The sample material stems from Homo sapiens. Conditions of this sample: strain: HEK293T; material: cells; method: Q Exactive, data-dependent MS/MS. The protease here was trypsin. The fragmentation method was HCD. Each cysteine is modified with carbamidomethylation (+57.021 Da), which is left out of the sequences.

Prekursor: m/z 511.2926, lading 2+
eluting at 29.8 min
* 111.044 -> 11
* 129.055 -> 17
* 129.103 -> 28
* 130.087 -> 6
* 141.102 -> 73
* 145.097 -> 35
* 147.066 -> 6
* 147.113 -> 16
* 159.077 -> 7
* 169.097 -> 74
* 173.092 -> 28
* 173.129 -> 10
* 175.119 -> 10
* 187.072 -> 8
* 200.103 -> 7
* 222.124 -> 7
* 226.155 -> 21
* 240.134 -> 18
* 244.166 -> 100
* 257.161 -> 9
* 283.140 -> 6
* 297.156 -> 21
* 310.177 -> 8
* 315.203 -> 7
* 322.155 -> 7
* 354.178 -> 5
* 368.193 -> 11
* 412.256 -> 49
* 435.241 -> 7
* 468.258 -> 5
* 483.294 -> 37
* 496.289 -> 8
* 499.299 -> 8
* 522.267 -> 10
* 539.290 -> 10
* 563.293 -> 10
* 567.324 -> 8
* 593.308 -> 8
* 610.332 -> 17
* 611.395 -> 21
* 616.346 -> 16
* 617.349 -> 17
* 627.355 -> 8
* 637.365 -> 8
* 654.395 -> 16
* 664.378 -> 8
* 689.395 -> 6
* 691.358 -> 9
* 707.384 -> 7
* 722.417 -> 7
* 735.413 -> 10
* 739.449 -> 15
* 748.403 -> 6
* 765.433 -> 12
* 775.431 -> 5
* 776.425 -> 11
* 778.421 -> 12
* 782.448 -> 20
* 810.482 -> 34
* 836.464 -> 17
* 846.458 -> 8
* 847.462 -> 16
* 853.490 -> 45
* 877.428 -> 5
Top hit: APAQK[+43.0058]APAPK (good, 95%)
Modified residues: carbamylation on K5; Chemical formula: C45H76N14O13; Precursor error: -1.0 ppm; Intensity explained: 62%; Source protein: Large ribosomal subunit protein eL14 (RPL14, P50914); Protein's organism: Homo sapiens; Measured neutral mass: 1020.571 Da; Order not shown by the fragments: A1-P2
Labelled peaks:
m/z 129.103: y1-H2O
m/z 130.087: y1-NH3
m/z 141.102: a2
m/z 147.113: y1
m/z 169.097: b2
m/z 200.103: AQ internal
m/z 222.124: b3-H2O
m/z 226.155: y2-H2O
m/z 240.134: b3
m/z 244.166: y2
m/z 297.156: b6-NH3^2
m/z 315.203: y3
m/z 368.193: b4
m/z 412.256: y4
m/z 468.258: PAQK[+43.0058] internal
m/z 483.294: y5
m/z 522.267: b5-NH3
m/z 539.290: b5
m/z 593.308: b6-NH3
m/z 610.332: b6
m/z 637.365: y6-NH3
m/z 654.395: y6
m/z 707.384: b7
m/z 765.433: y7-NH3
m/z 778.421: b8
m/z 782.448: y7
m/z 836.464: y8-NH3
m/z 853.490: y8